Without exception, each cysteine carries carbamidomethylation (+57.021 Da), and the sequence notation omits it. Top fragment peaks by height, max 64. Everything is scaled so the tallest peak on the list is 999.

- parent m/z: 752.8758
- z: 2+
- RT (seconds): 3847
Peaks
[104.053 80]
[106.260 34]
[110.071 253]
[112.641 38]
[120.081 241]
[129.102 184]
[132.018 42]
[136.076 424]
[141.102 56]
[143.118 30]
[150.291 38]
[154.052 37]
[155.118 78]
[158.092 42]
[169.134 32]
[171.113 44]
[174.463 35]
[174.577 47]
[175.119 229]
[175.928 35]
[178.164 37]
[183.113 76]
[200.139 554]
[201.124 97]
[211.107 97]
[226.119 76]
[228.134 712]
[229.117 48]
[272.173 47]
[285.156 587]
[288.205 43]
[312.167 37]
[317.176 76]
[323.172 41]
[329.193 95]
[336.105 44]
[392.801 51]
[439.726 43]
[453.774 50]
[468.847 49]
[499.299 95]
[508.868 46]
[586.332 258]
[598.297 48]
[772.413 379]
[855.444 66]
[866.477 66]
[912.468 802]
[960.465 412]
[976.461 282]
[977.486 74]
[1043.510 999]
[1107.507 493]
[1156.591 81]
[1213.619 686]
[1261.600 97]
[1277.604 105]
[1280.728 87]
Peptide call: NLGLM(ox)GMWSGLGPR
Reliability: likely
Not ruled out: NLGLMGM(ox)WSGLGPR - long shot
The site of the modification is ambiguous.
From protein: Phosphate carrier protein, mitochondrial (G4V6T6); Organism: Schistosoma mansoni; Neutral mass: 1503.737 Da
Fragment matches (first sequence): immonium M 104.053; int LG-CO 143.118; y1-NH3 158.092; int LG 171.113; y1 175.119; a2 200.139; b2-NH3 211.107; b2 228.134; y2 272.173; b3 285.156; y3-NH3 312.167; y3 329.193; int M(ox)GM 336.105; y5 499.299; y6 586.332; y7 772.413; y9 960.465; y10-CH4SO 1043.510; y10 1107.507; y11-CH4SO 1156.591; y12-CH4SO 1213.619; y12 1277.604

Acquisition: Sample: Schistosoma mansoni. Adult worms perfused from mice at 45 days, fixed in RNAlater, microdissected; sonicated, RapiGest denaturation, reduction/alkylation, trypsin digestion; nano-LC-MS/MS DDA on Q Exactive HF, Orbitrap Fusion (CID/HCD) or Q Exactive (geLC). The sample: material: esophageal fragment; time: adult, 45 days after mouse infection. Enzyme: trypsin.